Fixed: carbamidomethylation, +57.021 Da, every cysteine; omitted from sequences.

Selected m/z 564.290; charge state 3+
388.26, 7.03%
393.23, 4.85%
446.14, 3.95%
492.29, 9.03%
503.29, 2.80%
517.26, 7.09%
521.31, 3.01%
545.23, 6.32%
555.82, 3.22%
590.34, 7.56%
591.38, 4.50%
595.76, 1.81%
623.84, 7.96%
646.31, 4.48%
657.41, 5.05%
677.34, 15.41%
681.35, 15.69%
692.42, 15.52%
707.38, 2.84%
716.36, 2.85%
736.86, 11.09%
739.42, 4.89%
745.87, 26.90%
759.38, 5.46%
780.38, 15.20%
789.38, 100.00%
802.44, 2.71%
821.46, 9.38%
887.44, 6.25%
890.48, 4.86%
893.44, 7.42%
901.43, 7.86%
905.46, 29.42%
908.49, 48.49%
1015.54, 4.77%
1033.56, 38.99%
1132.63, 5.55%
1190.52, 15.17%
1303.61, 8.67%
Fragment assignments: 388.26 is y(3), 503.29 is y(4), 677.34 is y(6), 905.46 is y(8), 1033.56 is y(9), 1132.63 is y(10), 623.84 is y(11) 2+, 681.35 is y(12) 2+, 745.87 is y(13) 2+, 789.38 is y(14) 2+, 901.43 is b(8), 1303.61 is b(12), 887.44 is y(8)-H2O, 1015.54 is y(9)-H2O, 736.86 is y(13)-H2O 2+, 780.38 is y(14)-H2O 2+
Top hit: LSEDNVKDLSSDLQK
Probability: 99%
Alternative assignments: -
Modified residues: none
Chemical formula: C70H119N19O29
Matched intensity: 63%
Cleavages seen: 11 of 14

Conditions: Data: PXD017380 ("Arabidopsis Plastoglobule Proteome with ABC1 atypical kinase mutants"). Sampled organism(s): Arabidopsis thaliana. Sample conditions: strain: Col-0; time: 2.5 weeks growth; medium: soil, 16 hour photoperiod. Digest: trypsin. Run on Q Exactive.